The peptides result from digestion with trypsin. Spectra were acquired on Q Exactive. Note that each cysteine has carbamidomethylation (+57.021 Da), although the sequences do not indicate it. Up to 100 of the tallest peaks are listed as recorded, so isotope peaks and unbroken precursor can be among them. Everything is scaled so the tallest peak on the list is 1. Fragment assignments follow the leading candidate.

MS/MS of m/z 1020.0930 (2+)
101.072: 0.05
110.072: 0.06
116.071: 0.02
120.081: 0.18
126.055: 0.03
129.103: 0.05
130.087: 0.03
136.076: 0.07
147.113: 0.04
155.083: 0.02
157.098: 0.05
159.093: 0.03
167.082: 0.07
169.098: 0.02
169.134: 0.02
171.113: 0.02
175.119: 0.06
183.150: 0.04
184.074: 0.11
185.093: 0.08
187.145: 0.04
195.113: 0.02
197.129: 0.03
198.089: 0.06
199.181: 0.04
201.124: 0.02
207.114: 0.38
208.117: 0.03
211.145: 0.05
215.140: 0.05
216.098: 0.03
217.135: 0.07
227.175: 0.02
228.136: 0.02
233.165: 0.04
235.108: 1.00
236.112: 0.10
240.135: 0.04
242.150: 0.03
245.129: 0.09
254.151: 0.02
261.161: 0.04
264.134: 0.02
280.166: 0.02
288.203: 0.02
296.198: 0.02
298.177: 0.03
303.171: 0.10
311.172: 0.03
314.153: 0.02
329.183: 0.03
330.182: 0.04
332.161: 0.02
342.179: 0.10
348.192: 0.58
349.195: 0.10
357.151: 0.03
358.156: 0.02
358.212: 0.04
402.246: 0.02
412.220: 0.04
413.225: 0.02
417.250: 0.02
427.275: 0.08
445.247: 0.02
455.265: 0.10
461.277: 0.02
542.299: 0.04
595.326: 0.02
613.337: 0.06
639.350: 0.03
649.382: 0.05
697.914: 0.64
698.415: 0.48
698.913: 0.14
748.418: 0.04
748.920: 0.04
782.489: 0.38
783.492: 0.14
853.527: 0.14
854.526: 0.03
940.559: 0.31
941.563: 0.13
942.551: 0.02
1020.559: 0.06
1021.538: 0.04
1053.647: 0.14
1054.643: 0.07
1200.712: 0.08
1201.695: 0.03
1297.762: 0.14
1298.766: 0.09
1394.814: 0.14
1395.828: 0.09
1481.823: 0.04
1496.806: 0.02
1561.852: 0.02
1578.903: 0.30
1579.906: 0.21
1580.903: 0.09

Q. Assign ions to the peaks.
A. 175.119: y1; 288.203: y2; 402.246: y3; 782.489: y7; 853.527: y8; 940.559: y9; 1053.647: y10; 1200.712: y11; 1297.762: y12; 649.382: y12²⁺; 1394.814: y13; 697.914: y13²⁺; 1578.903: y15; 235.108: b2; 348.192: b3; 461.277: b4; 330.182: b3-H2O; 207.114: a2; 155.083: int. PG; 157.098: int. PS-CO; 167.082: int. PS-H2O; 169.098: int. AP; 171.113: int. GL; 183.150: int. LP-CO; 185.093: int. PS; 195.113: int. PP; 199.181: int. LL-CO; 201.124: int. IS; 211.145: int. LP; 217.135: int. PF-CO; 227.175: int. LL; 228.136: int. IN; 233.165: int. FL-CO; 245.129: int. PF; 261.161: int. FL; 280.166: int. LPS-H2O; 298.177: int. LPS; 342.179: int. PPF; 358.212: int. PFI; 445.247: int. PFIS; 455.265: int. PPFI; 542.299: int. PPFIS; 613.337: int. PPFISA; 639.350: int. PSPPFI; 120.081: imm F; 208.117: a2 iso1; 236.112: b2 iso1; 349.195: b3 iso1; 698.415: y13²⁺ iso1; 698.913: y13²⁺ iso2; 783.492: y7 iso1; 854.526: y8 iso1; 941.563: y9 iso1; 1054.643: y10 iso1; 1298.766: y12 iso1; 1395.828: y13 iso1; 1579.906: y15 iso1; 1580.903: y15 iso2

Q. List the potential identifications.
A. SFLLPSPPFISAPGLINLR (prob. 99%)

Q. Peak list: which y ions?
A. y1, y2, y3, y7, y8, y9, y10, y11, y12, y13 and y15.